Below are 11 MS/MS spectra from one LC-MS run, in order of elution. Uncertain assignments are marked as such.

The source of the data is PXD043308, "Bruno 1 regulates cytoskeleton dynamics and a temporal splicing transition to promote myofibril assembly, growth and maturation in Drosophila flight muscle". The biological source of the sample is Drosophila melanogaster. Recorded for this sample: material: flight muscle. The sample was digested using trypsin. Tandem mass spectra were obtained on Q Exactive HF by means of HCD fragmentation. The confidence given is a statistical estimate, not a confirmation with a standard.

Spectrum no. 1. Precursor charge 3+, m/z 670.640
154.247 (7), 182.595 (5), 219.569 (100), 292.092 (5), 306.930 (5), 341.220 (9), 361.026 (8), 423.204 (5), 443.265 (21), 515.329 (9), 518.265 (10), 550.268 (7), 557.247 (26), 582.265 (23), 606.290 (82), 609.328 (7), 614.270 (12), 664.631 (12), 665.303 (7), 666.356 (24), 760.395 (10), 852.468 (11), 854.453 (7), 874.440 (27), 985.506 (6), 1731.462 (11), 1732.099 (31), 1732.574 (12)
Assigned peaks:
- 518.27: y4
- 664.63: precursor-NH3+++
- 760.40: y6
- 874.44: y7
Hits:
* AEHDRQTC[Carbamidomethyl]HNELNQTR picked at isotope +1 (confidence 60%)

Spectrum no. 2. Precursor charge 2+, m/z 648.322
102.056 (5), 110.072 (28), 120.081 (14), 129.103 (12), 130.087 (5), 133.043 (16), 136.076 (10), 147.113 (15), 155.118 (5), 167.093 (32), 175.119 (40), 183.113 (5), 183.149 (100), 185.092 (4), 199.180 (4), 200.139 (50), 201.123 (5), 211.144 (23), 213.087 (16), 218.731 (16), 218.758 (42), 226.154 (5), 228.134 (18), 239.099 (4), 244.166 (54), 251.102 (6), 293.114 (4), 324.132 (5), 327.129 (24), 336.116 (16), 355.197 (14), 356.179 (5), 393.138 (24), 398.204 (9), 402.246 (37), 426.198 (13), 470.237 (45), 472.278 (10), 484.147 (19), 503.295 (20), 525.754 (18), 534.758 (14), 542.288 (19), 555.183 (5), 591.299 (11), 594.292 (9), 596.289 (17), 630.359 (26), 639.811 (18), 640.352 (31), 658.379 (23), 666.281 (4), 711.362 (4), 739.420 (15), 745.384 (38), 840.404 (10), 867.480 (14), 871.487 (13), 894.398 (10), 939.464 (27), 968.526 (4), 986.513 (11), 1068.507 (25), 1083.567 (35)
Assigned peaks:
- 102.06: Imm-E
- 110.07: Imm-H
- 175.12: y1
- 200.14: a2
- 228.13: b2
- 402.25: y3
- 470.24: y7++
- 525.75: y8-H2O++
- 534.76: y8++
- 591.30: y9++
- 630.36: y5
- 639.81: precursor-NH3++
- 666.28: b5
- 745.38: y6
- 894.40: b7
- 939.46: y7
- 1068.51: y8
Hits:
* NLEH[Carbamidomethyl]DLDNLR (confidence 75%)

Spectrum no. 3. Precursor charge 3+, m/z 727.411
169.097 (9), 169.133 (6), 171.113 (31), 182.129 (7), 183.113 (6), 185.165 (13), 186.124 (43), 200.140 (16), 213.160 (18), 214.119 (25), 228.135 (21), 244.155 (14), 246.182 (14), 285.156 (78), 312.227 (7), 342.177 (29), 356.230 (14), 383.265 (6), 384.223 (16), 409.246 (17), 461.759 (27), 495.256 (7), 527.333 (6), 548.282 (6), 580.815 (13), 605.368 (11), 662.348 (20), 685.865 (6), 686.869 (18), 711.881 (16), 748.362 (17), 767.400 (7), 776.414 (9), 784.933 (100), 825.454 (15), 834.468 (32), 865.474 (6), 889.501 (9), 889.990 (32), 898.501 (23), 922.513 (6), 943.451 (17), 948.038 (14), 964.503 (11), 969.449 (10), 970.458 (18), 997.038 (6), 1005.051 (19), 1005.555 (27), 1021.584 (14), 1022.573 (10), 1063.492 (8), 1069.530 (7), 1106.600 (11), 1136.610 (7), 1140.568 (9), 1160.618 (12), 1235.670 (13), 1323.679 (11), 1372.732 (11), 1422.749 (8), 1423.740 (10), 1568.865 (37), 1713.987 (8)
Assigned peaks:
- 171.11: b2
- 186.12: int(VN-CO)
- 200.14: int(VQ-CO)
- 214.12: int(VN)
- 228.14: int(VQ)
- 246.18: y2
- 285.16: b3
- 342.18: int(NVQ)
- 356.23: a4
- 384.22: b4
- 409.25: y3
- 495.26: b5-NH3
- 548.28: int(PVHVD)
- 605.37: y5
- 686.87: y11++
- 776.41: y13-NH3++
- 784.93: y13++
- 825.45: y14-H2O++
- 834.47: y14++
- 865.47: y7
- 889.50: y15-H2O++
- 889.99: y15-NH3++
- 898.50: y15++
- 948.04: y16++
- 1005.05: y17++
- 1005.56: y17++ 13C
- 1021.58: y8
- 1136.61: y9
- 1235.67: y10
- 1372.73: y11
- 1568.87: y13
Hits:
* AVNVQVPVHVDRPYPVYVK picked at isotope +1 (confidence 99%)

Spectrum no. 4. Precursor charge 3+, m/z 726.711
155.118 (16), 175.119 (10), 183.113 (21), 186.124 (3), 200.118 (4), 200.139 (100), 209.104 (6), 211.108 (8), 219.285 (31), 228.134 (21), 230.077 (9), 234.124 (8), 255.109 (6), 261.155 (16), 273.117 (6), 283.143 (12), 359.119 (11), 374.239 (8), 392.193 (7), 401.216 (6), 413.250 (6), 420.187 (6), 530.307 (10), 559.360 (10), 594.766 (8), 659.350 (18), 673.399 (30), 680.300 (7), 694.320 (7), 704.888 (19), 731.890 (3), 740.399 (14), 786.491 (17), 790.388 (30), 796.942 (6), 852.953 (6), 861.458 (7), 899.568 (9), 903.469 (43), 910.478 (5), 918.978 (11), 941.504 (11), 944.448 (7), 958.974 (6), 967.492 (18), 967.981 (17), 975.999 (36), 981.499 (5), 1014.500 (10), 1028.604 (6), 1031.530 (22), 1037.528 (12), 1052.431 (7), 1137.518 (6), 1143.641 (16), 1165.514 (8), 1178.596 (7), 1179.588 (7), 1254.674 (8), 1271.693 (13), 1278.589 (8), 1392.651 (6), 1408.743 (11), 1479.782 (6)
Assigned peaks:
- 200.14: a2
- 209.10: int(AH)
- 211.11: b2-NH3
- 228.13: b2
- 230.08: int(ND)
- 261.16: y2
- 359.12: int(NDE)
- 374.24: y3
- 413.25: int(INK[Carbamidomethyl])
- 559.36: y4
- 673.40: y5
- 704.89: y11++
- 731.89: y12-NH3++
- 740.40: y12++
- 786.49: y6
- 796.94: y13++
- 852.95: y14-NH3++
- 861.46: y14++
- 899.57: y7
- 910.48: y15-NH3++
- 918.98: y15++
- 967.49: y16-NH3++
- 976.00: y16++
- 1028.60: y8
- 1143.64: y9
- 1254.67: y10-NH3
- 1271.69: y10
- 1392.65: b12
- 1408.74: y11
- 1479.78: y12
Hits:
* NLNDEIAHQDELINK[Carbamidomethyl]LNK (confidence 90%)

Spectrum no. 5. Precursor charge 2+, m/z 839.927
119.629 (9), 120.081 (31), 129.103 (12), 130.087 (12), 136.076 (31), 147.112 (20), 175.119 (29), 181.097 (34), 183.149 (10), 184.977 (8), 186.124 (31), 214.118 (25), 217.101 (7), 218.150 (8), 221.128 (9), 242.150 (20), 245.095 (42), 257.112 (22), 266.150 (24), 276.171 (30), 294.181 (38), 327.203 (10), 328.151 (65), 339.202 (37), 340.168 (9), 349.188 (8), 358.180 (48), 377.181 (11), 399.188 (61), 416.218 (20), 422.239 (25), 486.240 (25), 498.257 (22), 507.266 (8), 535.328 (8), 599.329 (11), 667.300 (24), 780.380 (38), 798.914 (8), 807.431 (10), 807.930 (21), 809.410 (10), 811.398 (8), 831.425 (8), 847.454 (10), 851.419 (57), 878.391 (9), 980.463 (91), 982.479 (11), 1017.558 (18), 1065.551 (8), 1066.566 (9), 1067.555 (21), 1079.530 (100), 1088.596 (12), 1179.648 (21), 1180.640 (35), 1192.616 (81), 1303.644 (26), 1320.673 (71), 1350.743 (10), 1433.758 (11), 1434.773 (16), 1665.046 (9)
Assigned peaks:
- 120.08: Imm-F
- 175.12: y1
- 181.10: b2-CH4SO
- 217.10: a2
- 242.15: int(LQ)
- 245.10: b2
- 294.18: b3-CH4SO
- 339.20: int(PLQ)
- 340.17: b3-H2O
- 358.18: b3
- 422.24: b4-CH4SO
- 486.24: b4
- 507.27: y4
- 535.33: b5-CH4SO
- 667.30: y5
- 780.38: y6
- 807.43: precursor-CH4SO++
- 807.93: precursor-CH4SO++ 13C
- 851.42: y7
- 980.46: y8
- 1079.53: y9
- 1192.62: y10
- 1303.64: y11-NH3
- 1320.67: y11
- 1433.76: y12
- 1434.77: y12 13C
Hits:
* M[Oxidation]PLQLVEALC[Carbamidomethyl]GFQR picked at isotope +1 (confidence 98%)

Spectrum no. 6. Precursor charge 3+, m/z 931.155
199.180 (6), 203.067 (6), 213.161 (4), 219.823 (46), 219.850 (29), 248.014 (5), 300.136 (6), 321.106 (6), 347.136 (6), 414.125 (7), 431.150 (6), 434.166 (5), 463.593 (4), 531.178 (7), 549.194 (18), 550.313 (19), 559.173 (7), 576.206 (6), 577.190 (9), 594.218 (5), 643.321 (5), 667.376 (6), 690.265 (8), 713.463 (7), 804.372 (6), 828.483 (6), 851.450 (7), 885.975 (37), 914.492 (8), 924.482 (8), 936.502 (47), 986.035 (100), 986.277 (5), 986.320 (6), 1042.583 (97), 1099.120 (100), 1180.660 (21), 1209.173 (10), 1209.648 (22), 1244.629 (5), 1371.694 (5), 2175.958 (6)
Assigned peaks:
- 203.07: b2
- 213.16: int(IV)
- 414.13: b5-NH3
- 431.15: b5
- 550.31: y9++
- 576.21: b6-H2O
- 577.19: b6-NH3
- 594.22: b6
- 690.27: b7-NH3
- 713.46: y6
- 828.48: y7
- 885.98: y15++
- 924.48: b17++
- 936.50: y16++
- 986.04: y17++
- 1042.58: y18++
- 1099.12: y19++
- 1180.66: y20++
- 1209.17: y21++
Hits:
* DSGNGYLIVTPFQLADRDDIVLVNR picked at isotope +1 (confidence 99%)

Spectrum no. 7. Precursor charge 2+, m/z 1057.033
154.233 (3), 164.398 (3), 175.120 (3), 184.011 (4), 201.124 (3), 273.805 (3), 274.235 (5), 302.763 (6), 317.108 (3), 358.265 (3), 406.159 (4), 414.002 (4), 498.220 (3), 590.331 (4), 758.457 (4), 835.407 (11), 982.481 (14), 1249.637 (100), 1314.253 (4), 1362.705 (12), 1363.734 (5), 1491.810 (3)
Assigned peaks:
- 175.12: y1
- 201.12: int(LS)
- 406.16: int(FEE)
- 590.33: y5
- 835.41: y7
- 982.48: y8
- 1249.64: y11
- 1362.71: y12
Hits:
* GLSSFEELPGLFNMSNITR picked at isotope +1 (confidence 90%)

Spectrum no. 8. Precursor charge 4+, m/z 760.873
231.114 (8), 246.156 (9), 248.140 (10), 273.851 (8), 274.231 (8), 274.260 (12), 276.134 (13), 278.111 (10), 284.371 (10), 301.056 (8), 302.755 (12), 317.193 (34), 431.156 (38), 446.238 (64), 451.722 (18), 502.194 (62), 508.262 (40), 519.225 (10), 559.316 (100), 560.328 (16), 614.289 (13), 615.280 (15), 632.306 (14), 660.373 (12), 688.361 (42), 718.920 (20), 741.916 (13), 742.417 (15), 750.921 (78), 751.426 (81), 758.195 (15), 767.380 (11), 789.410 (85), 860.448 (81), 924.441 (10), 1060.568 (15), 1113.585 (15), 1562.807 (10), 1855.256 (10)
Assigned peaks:
- 246.16: y2
- 248.14: a2
- 276.13: b2
- 278.11: int(YN)
- 317.19: y3
- 431.16: b4-NH3
- 446.24: y4
- 502.19: b5-NH3
- 519.23: b5
- 559.32: y5
- 614.29: b6-H2O
- 615.28: b6-NH3
- 632.31: b6
- 688.36: y6
- 789.41: y7
- 860.45: y8
- 1060.57: y10
- 1113.59: y11-H2O
Hits:
* QFGDAIYNFQSMQHQIATVATEIEAAR picked at isotope +1 (confidence 85%)

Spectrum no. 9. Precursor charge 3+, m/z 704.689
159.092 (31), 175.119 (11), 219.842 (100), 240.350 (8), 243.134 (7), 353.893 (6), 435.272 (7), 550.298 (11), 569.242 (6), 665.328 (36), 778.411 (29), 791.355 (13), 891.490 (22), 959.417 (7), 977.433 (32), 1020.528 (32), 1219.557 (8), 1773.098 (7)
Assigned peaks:
- 159.09: Imm-W
- 175.12: y1
- 243.13: int(IE)
- 435.27: y3
- 550.30: y4
- 665.33: y5
- 778.41: y6
- 791.36: b7
- 891.49: y7
- 959.42: b8-H2O
- 977.43: b8
- 1020.53: y8
- 1219.56: b10
Hits:
* KPAESDYWIELIDDFLR picked at isotope +2 (confidence 99%)

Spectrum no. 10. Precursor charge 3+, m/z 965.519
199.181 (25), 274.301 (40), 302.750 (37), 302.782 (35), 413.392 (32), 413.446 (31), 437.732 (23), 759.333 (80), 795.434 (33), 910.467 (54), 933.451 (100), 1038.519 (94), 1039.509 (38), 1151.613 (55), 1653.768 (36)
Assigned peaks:
- 199.18: a2
- 795.43: y7
- 910.47: y8
- 1038.52: y9
- 1151.61: y10
Hits:
* ILSTELSTMLQVLNAQLQDSGTYVLR picked at isotope +1 (confidence 60%)

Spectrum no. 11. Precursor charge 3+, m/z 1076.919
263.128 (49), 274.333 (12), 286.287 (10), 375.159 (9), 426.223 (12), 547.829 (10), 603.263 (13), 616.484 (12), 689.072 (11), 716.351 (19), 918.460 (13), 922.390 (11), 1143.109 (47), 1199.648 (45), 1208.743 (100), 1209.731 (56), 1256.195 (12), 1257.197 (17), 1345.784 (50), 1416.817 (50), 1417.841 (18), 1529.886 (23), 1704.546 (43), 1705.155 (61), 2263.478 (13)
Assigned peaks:
- 547.83: y10-NH3++
- 603.26: b6
- 716.35: b7
- 1143.11: y20++
- 1199.65: y21++
- 1208.74: y11
- 1256.20: y22++
- 1345.78: y12
- 1416.82: y13
- 1529.89: y14
Hits:
* DITSGELLLSDYQYVIAHPNILAELVALR picked at isotope +2 (confidence 90%)